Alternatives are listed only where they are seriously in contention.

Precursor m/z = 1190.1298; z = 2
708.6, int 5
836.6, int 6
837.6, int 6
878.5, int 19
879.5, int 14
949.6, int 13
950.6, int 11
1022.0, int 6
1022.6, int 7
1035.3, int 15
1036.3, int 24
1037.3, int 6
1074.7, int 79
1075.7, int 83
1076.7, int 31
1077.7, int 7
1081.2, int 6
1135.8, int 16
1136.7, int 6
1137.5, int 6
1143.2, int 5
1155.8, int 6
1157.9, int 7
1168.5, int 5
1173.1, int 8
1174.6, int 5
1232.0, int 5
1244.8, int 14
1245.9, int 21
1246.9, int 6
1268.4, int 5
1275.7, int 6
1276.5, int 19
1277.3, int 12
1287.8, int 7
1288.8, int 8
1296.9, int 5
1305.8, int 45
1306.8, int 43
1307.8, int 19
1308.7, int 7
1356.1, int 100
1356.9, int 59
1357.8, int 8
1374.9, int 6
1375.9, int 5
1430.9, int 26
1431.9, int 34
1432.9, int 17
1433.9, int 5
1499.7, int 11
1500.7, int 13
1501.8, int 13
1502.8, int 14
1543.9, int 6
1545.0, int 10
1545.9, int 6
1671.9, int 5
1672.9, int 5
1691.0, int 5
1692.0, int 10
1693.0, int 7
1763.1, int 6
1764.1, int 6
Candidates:
#1 AGVLGGYAFIGEGIPVGLGAAFQSK, probability 90%
Monoisotopic mass: 2378.2634 Da
Precursor error: -7.7 ppm
Matched intensity: 35%
Bond coverage: 7 of 24
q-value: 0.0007
Protein: Pyruvate dehydrogenase E1 component subunit alpha (CHLRE_02g099850v5, A0A2K3E272)
Organism: Chlamydomonas reinhardtii
Residues whose order the peaks leave open: A1-A8, G11-E12, G13-I14, P15-V16, G17-L18, G19-K25
Ion assignments: 708.6 [y7]; 878.5 [y9]; 1074.7 [y11]; 1244.8 [y13]; 1430.9 [y15]; 1543.9 [y16]; 1691.0 [y17]; 836.6 [b9]; 949.6 [b10]; 1135.8 [b12]; 1305.8 [b14]; 1501.8 [b16]; 1671.9 [b18]; 1174.6 [b13-H2O]; 1287.8 [b14-H2O]; 1374.9 [a15]; 879.5 [y9 M+1]; 1136.7 [b12 M+1]; 1306.8 [b14 M+1]; 1502.8 [b16 M+1]

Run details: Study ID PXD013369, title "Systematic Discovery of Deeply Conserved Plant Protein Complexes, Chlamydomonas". Source organism: Chlamydomonas reinhardtii. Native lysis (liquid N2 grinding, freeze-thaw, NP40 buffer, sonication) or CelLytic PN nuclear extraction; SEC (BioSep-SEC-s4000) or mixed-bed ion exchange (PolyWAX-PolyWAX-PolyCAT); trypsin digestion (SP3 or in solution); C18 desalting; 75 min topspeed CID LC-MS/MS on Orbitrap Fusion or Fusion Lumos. Conditions of this sample: run type: fraction series; strain: UTEX 2337 (cell wall-less); material: whole cells; extract: nuclear extract (CelLytic PN kit); method: size exclusion fractionation (BioSep-SEC-s4000), Orbitrap Fusion; fraction: 34. Cleaved with trypsin. Fragments were measured at unit resolution, so match them within 0.5 m/z.